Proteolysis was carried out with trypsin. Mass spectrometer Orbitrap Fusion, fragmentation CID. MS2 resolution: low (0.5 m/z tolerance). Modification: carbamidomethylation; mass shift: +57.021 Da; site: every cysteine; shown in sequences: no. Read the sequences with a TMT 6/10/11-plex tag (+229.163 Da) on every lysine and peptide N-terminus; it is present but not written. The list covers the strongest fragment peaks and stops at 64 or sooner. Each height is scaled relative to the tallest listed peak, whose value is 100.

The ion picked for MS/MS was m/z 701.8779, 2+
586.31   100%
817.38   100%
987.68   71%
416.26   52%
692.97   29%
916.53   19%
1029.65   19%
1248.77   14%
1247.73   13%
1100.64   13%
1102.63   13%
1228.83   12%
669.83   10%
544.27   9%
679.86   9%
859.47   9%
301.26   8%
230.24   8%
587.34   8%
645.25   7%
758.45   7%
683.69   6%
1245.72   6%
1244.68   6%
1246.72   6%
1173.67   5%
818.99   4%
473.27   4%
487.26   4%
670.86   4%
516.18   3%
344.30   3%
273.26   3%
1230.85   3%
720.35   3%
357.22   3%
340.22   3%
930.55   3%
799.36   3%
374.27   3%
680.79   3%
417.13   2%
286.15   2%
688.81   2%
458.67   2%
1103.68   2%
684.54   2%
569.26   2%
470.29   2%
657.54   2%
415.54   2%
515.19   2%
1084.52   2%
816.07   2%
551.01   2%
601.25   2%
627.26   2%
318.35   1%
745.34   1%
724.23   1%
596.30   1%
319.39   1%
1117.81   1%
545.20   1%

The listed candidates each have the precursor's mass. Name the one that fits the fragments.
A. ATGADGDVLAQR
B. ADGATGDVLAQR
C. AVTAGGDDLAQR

B: ADGATGDVLAQR. Matching the b and y ions to the spectrum gives 12 for A, 18 for B and 9 for C.

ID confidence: 0.99
Annotated peaks: 273.26 [a1] | 286.15 [y2-17] | 301.26 [b1] | 357.22 [y3-17] | 374.27 [y3] | 416.26 [b2] | 417.13 [b2 isotope] | 473.27 [b3] | 487.26 [y4] | 544.27 [b4] | 545.20 [b4 isotope] | 586.31 [y5] | 587.34 [y5 isotope] | 645.25 [b5] | 692.97 [precursor-18^2] | 758.45 [y7] | 799.36 [b7-18] | 817.38 [b7] | 859.47 [y8] | 916.53 [b8] | 930.55 [y9] | 987.68 [y10] | 1029.65 [b9] | 1100.64 [b10] | 1102.63 [y11] | 1103.68 [y11 isotope] | 1228.83 [b11]